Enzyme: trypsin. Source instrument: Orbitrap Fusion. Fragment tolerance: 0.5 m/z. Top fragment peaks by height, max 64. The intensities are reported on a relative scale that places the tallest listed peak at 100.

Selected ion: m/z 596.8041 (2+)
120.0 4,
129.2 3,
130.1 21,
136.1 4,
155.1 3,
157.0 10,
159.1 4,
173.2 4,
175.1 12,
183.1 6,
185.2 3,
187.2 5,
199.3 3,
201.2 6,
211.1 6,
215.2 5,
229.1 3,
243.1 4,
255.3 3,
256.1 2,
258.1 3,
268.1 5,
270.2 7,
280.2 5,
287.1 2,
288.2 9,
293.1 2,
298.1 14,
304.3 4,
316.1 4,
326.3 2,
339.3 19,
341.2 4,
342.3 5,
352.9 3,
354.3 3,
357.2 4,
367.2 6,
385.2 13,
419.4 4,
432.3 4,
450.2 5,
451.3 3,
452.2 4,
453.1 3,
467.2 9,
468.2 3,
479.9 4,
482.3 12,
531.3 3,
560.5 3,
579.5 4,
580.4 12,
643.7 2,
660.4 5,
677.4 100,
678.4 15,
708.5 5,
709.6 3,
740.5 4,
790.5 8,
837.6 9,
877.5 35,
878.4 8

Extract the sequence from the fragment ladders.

Precursor at m/z 596.8041 and 2+, hence neutral mass 1191.594 Da.

Here is the y series, read from the C-terminus and starting from water plus a proton (19.018):
y1 175.1: +156.1 = R
y2 304.3: +129.2 = E
y3 467.2: +162.9 = Y
y4 580.4: +113.2 = L/I
y5 677.4: +97.0 = P
y6 790.5: +113.1 = L/I
y7 877.5: +87.0 = S
MH+ - last y ion: 315.1 = a gap that may be E + W (this step gives no order)

Partial sequence: (315.1 Da)SLPLYER. Leu and Ile weigh the same, so both are written L.

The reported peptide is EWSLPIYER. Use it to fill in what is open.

EW weighs 315.122, for the gap of 315.1.
Total: 1191.592 Da calculated, 1191.594 Da from the precursor.

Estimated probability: 0.99
Peak identities:
136.1  imm Y
157.0  y1-H2O
159.1  imm W
175.1  y1
288.2  a2
298.1  b2-H2O
304.3  y2
316.1  b2
339.3  y5 2+
385.2  b3-H2O
450.2  y3-NH3
467.2  y3
468.2  y3 isotope
580.4  y4
660.4  y5-NH3
677.4  y5
678.4  y5 isotope
790.5  y6
877.5  y7
878.4  y7 isotope